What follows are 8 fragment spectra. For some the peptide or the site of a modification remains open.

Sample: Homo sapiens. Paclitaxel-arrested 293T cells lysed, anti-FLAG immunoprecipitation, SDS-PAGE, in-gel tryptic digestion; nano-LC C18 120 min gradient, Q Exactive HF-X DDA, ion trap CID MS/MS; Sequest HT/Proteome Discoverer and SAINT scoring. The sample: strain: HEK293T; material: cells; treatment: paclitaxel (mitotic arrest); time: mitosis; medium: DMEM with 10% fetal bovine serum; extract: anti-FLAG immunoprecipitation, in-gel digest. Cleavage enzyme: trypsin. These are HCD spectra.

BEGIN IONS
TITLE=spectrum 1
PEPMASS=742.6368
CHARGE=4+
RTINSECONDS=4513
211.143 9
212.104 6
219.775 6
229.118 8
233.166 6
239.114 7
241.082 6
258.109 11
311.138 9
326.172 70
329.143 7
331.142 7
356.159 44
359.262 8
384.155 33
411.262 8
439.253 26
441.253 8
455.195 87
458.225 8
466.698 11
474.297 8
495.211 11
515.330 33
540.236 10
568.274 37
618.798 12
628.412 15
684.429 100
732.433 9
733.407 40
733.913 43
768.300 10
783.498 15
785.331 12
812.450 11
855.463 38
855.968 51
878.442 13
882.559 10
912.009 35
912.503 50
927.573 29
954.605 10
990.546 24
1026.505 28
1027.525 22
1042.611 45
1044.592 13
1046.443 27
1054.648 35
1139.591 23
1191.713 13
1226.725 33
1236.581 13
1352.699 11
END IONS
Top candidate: [Carbamidomethyl]-YYALC[Carbamidomethyl]GFGGVLSC[Carbamidomethyl]GLTHTAVVPLDLVK
Estimated confidence: more likely than not, 75%
Competing matches: none
Measured neutral mass: 2966.518 Da
Assignments: y6 at 684.429, b3 at 455.195, internal PLD at 326.172, y16^2 M+1 at 855.968, y17^2 M+1 at 912.503, a2 at 356.159, y16^2 at 855.463, b4 at 568.274, y10 at 1054.648, y17^2 at 912.009, b2 at 384.155, b9 at 1046.443, internal PLDL at 439.253, y7 at 783.498, y11 at 1191.713, b6 at 785.331, y8 at 882.559, y4 at 474.297, y3 at 359.262, internal LC[Carbamidomethyl]G at 331.142

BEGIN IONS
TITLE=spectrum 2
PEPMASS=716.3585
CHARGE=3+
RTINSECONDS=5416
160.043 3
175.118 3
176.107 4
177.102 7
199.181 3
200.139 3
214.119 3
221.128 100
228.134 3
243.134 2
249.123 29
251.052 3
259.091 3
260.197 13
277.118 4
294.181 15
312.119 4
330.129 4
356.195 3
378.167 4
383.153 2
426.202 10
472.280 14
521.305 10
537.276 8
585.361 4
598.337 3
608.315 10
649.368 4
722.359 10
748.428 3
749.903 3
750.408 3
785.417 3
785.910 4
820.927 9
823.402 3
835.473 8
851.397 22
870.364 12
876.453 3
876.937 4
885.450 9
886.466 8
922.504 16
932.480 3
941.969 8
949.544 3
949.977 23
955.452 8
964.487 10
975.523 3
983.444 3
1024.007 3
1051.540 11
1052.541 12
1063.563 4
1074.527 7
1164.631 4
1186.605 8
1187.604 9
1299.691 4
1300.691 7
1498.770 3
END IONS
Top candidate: TFEEAAAQLLESSVQNLFK and a sodium ion in place of a proton (+21.982 Da), position not fixed by the fragments
Estimated confidence: highly likely, 90%
Competing matches: none
Source protein: General transcription factor 3C polypeptide 4 (GTF3C4, Q9UKN8); Measured neutral mass: 2146.054 Da
Assignments: a2 at 221.128, b2 at 249.123, y17^2 at 949.977, y8 at 922.504, y2 at 294.181, y4 at 521.305, y10 M+1 at 1187.604, y15^2 at 820.927, y16^2 at 885.450, y9^2 at 537.276, y7 at 835.473, y10 at 1186.605, b10 at 1074.527, y5 at 649.368, internal FE at 277.118, y16-NH3^2 at 876.937, y11 at 1299.691, internal EEA-H2O at 312.119, internal EEA at 330.129, b3 at 378.167, y13 at 1498.770, internal VQ at 228.134, y16-H2O^2 at 876.453, y13^2 M+1 at 750.408, y13^2 at 749.903, internal QNL at 356.195, internal EE at 259.091, y6 at 748.428, internal VQ-CO at 200.139, y14^2 at 785.417, internal AAA at 214.119

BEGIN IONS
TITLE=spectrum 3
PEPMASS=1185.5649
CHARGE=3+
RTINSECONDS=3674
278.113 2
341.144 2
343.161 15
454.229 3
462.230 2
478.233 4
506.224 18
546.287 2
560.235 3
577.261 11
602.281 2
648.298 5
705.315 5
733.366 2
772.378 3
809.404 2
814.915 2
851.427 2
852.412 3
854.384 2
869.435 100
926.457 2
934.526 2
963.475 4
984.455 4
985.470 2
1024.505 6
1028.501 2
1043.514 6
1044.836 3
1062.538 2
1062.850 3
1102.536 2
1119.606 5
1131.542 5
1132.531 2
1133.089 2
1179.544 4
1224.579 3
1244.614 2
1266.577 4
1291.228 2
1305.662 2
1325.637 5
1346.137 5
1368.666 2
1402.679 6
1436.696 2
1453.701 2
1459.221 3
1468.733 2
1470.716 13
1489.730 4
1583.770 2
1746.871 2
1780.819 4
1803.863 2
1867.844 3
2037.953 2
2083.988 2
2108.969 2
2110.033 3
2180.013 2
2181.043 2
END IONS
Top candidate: MSVNYAAGLSPYADKGKC[Carbamidomethyl]GLPEIFDPPEELER as its M+1 isotope
Estimated confidence: more likely than not, 65%
Competing matches: MSVN[Deamidated]YAAGLSPYADKGKC[Carbamidomethyl]GLPEIFDPPEELER - less likely, 25%
Either deamidation, or the instrument picked a heavier isotope.
Source protein: NAD-dependent protein deacylase sirtuin-6 (SIRT6, Q8N6T7); Measured neutral mass: 3553.673 Da (M+1 peak)
Assignments, taking the likeliest candidate: y7 at 869.435, y12 at 1470.716, y9 at 1131.542, b13 at 1325.637, prec-NH3^3 at 1179.544, internal YADK at 478.233, y8 at 984.455, y7-NH3 at 852.412, y6 at 772.378, internal PEIFD at 602.281, y10 at 1244.614, b21 at 2181.043, internal NY at 278.113, y12-NH3 at 1453.701, y13 at 1583.770, y7-H2O at 851.427, y4 at 546.287, b20 at 2083.988

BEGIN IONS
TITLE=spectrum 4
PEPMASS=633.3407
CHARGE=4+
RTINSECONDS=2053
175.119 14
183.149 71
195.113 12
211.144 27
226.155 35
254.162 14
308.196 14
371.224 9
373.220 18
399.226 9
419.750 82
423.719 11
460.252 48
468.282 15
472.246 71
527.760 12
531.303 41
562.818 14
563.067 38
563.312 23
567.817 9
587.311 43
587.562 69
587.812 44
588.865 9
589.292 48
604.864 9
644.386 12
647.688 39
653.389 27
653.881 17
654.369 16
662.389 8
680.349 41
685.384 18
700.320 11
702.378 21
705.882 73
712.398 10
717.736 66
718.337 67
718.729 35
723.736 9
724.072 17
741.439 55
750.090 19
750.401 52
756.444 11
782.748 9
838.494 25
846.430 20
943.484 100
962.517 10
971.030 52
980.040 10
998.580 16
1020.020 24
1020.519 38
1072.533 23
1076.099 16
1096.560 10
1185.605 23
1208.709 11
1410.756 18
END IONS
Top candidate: ALPPLPRPPT[Phospho]PKLEPKEESPTR
Estimated confidence: highly likely, 85%
Competing matches: none
Modifications: phosphorylation on T10; Formula: C111H185N30O35P; Error: -0.8 ppm; Source protein: NAD-dependent protein deacylase sirtuin-6 (SIRT6, Q8N6T7); Measured neutral mass: 2529.334 Da
Assignments: y8 at 943.484, y12^2 at 705.882, y8^2 at 472.246, internal LP-CO at 183.149, y20^4 M+1 at 587.562, y6 at 718.337, y19^3 at 750.401, y17-H3PO4^2 at 971.030, y4 at 460.252, y5 at 589.292, y20^4 M+2 at 587.812, y20^4 at 587.311, y17^3 at 680.349, y17^2 M+1 at 1020.519, internal PK at 226.155, internal LP at 211.144, y17^2 at 1020.020, y10 at 1185.605, y9 at 1072.533, y7 at 846.430, y3 at 373.220, y12 at 1410.756, y19-H3PO4^2 at 1076.099, internal PKLE at 468.282, internal LPP at 308.196, internal PR at 254.162, y1 at 175.119, internal PP at 195.113, y9-H2O^2 at 527.760, y7^2 at 423.719, y6-H2O at 700.320, b17-H2O^2 at 962.517, y20^3 at 782.748

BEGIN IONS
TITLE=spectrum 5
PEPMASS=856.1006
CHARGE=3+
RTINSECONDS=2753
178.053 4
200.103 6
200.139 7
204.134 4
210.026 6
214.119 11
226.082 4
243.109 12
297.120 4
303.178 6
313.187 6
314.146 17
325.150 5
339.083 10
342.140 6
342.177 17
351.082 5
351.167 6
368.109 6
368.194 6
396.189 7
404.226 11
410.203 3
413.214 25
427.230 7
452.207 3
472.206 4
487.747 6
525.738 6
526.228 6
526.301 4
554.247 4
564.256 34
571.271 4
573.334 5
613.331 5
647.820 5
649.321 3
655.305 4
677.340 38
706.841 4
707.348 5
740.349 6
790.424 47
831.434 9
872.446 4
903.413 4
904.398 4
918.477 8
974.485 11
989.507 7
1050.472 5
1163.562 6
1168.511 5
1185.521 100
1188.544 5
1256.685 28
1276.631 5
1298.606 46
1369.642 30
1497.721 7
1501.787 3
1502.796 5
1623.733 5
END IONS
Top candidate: QRDFNQNFILTAQASPSNTVWK as its M+1 isotope
Estimated confidence: more likely than not, 80%
Competing matches: none
Measured neutral mass: 2565.280 Da (M+1 peak)
Assignments: y7 at 831.434, y8 at 918.477, y9 at 989.507, b8^2 at 525.738, b9 at 1163.562, b8 at 1050.472, b10 at 1276.631, b7 at 903.413, b7^2 at 452.207

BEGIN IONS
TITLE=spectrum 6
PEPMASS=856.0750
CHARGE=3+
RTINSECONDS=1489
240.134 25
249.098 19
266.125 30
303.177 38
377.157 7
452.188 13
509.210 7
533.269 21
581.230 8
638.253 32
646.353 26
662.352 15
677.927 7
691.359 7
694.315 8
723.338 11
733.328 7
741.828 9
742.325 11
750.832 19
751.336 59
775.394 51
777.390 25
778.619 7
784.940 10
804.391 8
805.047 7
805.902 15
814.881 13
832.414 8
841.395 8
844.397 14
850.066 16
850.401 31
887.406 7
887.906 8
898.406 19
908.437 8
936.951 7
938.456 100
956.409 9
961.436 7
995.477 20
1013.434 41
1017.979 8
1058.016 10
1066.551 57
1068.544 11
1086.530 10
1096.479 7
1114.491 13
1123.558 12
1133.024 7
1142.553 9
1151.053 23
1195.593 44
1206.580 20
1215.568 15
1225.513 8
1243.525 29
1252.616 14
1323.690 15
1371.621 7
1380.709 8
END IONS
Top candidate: no peptide assigned
Measured neutral mass: 2565.203 Da

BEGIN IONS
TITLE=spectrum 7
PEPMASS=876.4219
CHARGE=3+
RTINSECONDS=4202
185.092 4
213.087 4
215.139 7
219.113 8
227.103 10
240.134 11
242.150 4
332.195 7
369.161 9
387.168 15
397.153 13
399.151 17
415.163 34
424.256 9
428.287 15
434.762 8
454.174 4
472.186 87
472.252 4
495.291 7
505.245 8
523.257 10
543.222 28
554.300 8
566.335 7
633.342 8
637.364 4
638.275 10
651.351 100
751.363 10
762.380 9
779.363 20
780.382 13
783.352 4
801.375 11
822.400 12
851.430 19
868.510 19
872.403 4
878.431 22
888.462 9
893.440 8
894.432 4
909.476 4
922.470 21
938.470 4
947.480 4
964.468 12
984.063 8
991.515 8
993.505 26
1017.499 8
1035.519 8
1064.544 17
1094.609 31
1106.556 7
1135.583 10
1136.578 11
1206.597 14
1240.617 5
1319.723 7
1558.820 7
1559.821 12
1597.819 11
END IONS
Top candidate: C[Pyro-carbamidomethyl]GTLGAQPDGEPAALAAAAAAEPPFYK
Estimated confidence: more likely than not, 70%
Competing matches: none
Measured neutral mass: 2626.244 Da
Assignments: y5 at 651.351, b5 at 472.186, b4 at 415.163, b6 at 543.222, y9 at 993.505, y8 at 922.470, y7 at 851.430, y10 at 1064.544, internal PDGE at 399.151, a4 at 387.168, y12 at 1206.597, b4-H2O at 397.153, y6 at 780.382, y16 M+1 at 1559.821, y11 M+1 at 1136.578, internal PAA at 240.134, y11 at 1135.583, internal EP at 227.103, y6-H2O at 762.380, internal PAALA at 424.256, y4 at 554.300, internal PPFY at 505.245, y16 at 1558.820, internal TL at 215.139, internal PAALAA at 495.291, y13 at 1319.723, b5-H2O at 454.174, internal LGA at 242.150, internal PD at 213.087, internal PD-CO at 185.092

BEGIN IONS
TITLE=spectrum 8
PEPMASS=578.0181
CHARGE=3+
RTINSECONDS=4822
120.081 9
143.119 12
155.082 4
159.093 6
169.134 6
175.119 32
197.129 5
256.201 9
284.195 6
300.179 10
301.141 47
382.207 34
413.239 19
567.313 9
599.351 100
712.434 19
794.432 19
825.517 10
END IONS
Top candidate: [Carbamidomethyl]-ILEPGLNILIPVLDR
Estimated confidence: more likely than not, 70%
Competing matches: none
Measured neutral mass: 1731.032 Da
Assignments: y5 at 599.351, internal PGLN at 382.207, y1 at 175.119, y6 at 712.434, b3 at 413.239, b7 at 794.432, a1 at 143.119, y5^2 at 300.179, y7 at 825.517, b5 at 567.313, a2 at 256.201, internal PV-CO at 169.134, b2 at 284.195, internal PV at 197.129, internal PG at 155.082